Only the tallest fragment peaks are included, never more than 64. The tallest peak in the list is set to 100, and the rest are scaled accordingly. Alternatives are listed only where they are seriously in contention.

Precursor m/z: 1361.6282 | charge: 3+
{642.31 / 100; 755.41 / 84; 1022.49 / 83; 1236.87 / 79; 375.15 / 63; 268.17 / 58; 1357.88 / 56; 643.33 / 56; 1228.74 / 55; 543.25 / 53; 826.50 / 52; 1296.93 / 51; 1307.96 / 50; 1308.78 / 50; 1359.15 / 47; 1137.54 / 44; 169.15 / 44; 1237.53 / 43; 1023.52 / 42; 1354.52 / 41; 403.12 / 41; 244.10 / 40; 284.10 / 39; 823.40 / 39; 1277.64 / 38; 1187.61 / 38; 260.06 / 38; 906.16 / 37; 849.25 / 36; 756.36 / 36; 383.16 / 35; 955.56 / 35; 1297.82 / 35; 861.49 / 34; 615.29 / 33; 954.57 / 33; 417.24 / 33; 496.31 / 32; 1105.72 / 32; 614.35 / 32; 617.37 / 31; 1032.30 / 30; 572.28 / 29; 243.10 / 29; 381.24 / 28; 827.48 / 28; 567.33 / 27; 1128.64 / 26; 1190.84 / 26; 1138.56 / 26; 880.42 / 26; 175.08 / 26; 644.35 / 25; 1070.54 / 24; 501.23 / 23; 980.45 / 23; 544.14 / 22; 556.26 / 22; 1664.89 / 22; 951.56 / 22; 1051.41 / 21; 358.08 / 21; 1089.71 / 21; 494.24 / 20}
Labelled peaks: 175.08 -> y1 +R, 417.24 -> y3 +LE, 823.40 -> y7, 951.56 -> y8 +Q, 1022.49 -> y9 +A, 1137.54 -> y10 +D, 1664.89 -> y15, 1032.30 -> y19(2+), 1105.72 -> y20(2+) +F, 1190.84 -> y22(2+) +GL, 1236.87 -> y35(3+), 260.06 -> b2 +MQ, 375.15 -> b3 +D, 543.25 -> b5 +PA, 642.31 -> b6 +V, 755.41 -> b7 +L, 826.50 -> b8 +A, 954.57 -> b9 +Q, 880.42 -> b17(2+), 243.10 -> b2-17, 358.08 -> b3-17, 1237.53 -> b12-17, 544.14 -> b5 isotope, 643.33 -> b6 isotope, 756.36 -> b7 isotope, 827.48 -> b8 isotope, 1023.52 -> y9 isotope, 1138.56 -> y10 isotope
Top candidate: MQDPAVLAQGQDSECEGLFHSSSISTLLDAQGFSDLER selected as M+1 (likely, 75%); or MQDPAVLAQ(+0.98)GQDSECEGLFHSSSISTLLDAQGFSDLER (long shot, 5%); or MQDPAVLAQGQ(+0.98)DSECEGLFHSSSISTLLDAQGFSDLER (long shot, 5%)
Protein match: Liprin-beta-1 (Ppfibp1, Q8C8U0); Residues: 308-345; Organism: Mus musculus; Precursor neutral mass: 4081.863 Da (M+1 peak)

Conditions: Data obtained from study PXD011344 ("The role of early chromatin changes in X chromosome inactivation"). The sample is from Mus musculus. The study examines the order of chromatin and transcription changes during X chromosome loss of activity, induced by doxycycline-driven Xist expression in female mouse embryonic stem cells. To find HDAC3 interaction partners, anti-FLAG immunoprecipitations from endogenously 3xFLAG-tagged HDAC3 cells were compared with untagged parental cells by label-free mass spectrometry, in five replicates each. Sample details: strain: TX1072 female embryonic stem cell line or derived clone; material: embryonic stem cell nuclear extract; extract: anti-FLAG immunoprecipitation, on-bead digest. Cleavage enzyme: trypsin. The fragmentation method was HCD, and the measurements were made on Orbitrap Fusion. Fragment masses are of low resolution, good to about 0.5 m/z.